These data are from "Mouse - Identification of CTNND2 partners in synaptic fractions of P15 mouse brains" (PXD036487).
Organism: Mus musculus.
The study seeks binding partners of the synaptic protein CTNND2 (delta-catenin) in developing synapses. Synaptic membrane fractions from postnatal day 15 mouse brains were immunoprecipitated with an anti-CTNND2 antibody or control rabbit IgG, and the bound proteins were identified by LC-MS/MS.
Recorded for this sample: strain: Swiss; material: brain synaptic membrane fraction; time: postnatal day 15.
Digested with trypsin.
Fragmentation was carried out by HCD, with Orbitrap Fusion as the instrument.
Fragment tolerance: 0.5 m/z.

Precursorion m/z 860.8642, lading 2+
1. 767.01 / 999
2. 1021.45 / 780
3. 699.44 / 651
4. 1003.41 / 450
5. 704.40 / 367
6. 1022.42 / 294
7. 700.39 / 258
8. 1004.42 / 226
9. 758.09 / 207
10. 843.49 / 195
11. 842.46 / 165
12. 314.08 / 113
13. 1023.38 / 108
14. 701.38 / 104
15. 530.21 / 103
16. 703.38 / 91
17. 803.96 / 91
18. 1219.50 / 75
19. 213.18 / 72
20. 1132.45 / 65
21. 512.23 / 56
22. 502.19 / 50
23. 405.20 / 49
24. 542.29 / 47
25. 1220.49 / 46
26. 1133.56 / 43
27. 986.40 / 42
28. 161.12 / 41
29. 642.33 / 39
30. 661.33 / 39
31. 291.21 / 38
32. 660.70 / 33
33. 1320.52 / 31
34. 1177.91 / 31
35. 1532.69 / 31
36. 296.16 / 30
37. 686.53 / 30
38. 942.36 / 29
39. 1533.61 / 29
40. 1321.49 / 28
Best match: GMPDTSEPSNYHNSGK (99%)
Modified residues: none
Elemental formula: C70H105N21O28S
Calculated mass: 1719.7159 Da
Mass error: -1.2 ppm
Intensity explained: 41%
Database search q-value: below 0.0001
Residues whose order the peaks leave open: G1-M2, P3-D4, P8-Y11, S14-K16
Explained peaks:
161.12	a2
291.21	y3
405.20	y4
502.19	b5
542.29	y5
660.70	y12^2
758.09	y14-H2O^2
767.01	y14^2
986.40	y9-NH3
1003.41	y9
1004.42	y9 iso1
1132.45	y10
1133.56	y10 iso1
1219.50	y11
1220.49	y11 iso1
1320.52	y12
1321.49	y12 iso1
1532.69	y14
1533.61	y14 iso1